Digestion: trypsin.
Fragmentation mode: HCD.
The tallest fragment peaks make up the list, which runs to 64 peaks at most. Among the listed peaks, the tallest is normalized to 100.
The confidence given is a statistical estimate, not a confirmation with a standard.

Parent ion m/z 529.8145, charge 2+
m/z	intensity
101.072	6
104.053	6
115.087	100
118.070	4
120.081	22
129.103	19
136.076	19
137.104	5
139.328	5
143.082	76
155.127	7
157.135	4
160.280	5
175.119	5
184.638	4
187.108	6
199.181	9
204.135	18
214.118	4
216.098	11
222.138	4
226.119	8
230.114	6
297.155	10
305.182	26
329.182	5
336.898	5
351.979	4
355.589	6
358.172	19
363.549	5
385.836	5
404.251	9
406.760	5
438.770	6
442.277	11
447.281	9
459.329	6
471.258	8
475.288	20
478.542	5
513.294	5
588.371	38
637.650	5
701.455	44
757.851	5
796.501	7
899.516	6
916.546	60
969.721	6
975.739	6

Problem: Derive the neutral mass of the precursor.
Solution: 1057.614 Da, calculated as (m/z − 1.00728) × 2.

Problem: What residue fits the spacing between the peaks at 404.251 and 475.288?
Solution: The match is alanine (A): gap 71.037, residue mass 71.037.

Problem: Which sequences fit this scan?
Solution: [Carbamyl]-VSQLLAVTGK [99%]

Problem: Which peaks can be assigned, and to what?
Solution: 204.135 y2+ | 305.182 y3+ | 404.251 y4+ | 475.288 y5+ | 588.371 y6+ | 701.455 y7+ | 916.546 y9+ | 143.082 b1+ | 230.114 b2+ | 358.172 b3+ | 471.258 b4+ | 129.103 y1-H2O+ | 187.108 y2-NH3+ | 899.516 y9-NH3+ | 115.087 a1+ | 216.098 int SQ | 329.182 int SQL | 101.072 imm(Q)

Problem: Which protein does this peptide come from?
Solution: Core-binding factor subunit beta (CBFB, Q13951), residues 168 to 177.

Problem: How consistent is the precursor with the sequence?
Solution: The calculated m/z comes out at 529.8139, for an error of +1.2 ppm.

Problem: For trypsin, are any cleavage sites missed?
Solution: There are none.

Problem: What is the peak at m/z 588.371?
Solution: Assignment for m/z 588.371: y6+, i.e. the last 6 residues (LAVTGK), charge 1+.